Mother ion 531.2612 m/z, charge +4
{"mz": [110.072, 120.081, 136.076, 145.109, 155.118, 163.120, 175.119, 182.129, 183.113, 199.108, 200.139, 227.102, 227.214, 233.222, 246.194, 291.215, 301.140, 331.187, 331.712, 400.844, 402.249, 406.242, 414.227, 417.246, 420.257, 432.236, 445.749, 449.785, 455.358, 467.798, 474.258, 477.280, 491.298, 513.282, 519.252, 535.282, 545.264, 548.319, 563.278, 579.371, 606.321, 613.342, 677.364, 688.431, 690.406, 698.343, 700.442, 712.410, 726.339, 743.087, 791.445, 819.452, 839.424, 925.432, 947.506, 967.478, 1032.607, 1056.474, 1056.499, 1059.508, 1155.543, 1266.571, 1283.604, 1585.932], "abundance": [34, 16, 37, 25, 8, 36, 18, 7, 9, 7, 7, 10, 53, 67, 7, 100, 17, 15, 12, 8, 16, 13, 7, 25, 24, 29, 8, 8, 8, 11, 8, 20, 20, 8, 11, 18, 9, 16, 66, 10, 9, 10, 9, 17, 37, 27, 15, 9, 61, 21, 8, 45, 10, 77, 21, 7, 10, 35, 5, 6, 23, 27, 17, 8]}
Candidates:
* [iTRAQ4plex]-WTMYIQVMPEADAEK[iTRAQ4plex] with a sodium ion in place of a proton (+21.982 Da) (unlocalised)	good
Protein match: Catalase (NGO_1767, Q5F601)
Peak annotations: 291.215: y1, 420.257: y2, 491.298: y3, 606.321: y4, 677.364: y5, 925.432: y7, 1056.474: y8, 1155.543: y9, 1283.604: y10, 331.187: b1, 432.236: b2, 563.278: b3, 726.339: b4, 839.424: b5, 967.478: b6, 402.249: y2-H2O, 1266.571: y10-NH3, 414.227: b2-H2O, 545.264: b3-H2O, 535.282: a3, 698.343: a4, 136.076: imm. Y, 145.109: whole tag

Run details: In terms of species, the sample is from Neisseria gonorrhoeae. Sample details: material: cells; medium: GC agar; time: 20 h growth; extract: whole-cell lysate, tryptic peptides; itraq channels: reference strain ATCC 49226 (114) and three cephalosporin-resistant clinical isolates (115, 116, 117). Enzyme used for proteolysis: trypsin. Analysis was carried out on Q Exactive.